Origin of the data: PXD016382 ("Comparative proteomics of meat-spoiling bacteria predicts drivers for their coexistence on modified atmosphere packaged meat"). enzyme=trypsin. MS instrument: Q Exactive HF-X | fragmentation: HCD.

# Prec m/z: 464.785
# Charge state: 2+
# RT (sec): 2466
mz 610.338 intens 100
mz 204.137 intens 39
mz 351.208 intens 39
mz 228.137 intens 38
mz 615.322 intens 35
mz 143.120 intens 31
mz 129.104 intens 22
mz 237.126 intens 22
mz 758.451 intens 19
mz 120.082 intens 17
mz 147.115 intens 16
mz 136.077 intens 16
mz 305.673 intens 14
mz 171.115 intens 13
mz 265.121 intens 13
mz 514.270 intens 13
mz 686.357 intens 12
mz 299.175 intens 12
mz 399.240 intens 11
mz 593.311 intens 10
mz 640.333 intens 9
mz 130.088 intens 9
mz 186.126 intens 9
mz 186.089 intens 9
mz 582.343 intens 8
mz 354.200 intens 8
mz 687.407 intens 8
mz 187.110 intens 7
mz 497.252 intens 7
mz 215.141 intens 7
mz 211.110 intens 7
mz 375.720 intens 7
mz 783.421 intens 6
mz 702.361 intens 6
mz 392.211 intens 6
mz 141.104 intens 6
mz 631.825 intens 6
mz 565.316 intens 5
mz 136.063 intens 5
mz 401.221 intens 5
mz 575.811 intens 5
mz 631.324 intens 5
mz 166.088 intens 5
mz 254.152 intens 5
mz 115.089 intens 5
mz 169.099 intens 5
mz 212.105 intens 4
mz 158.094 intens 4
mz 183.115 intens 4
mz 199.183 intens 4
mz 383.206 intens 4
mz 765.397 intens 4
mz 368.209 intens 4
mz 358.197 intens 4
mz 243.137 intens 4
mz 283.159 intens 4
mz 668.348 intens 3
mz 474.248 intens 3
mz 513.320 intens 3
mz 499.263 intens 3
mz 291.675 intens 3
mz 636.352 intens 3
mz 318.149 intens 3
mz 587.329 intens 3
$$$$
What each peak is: 147.115: y(1) +K | 687.407: y(6) | 758.451: y(7) +A | 171.115: b(2) +AV | 129.104: y(1)-H2O | 130.088: y(1)-NH3 | 243.137: y(4)-H2O(2+) | 143.120: a(2)
Ranking:
1. AVAALNELK 55%
2. GLALQELGK 10%
3. anything else 35%
The evidence is split between these peptides.
Neutral mass: 927.555 Da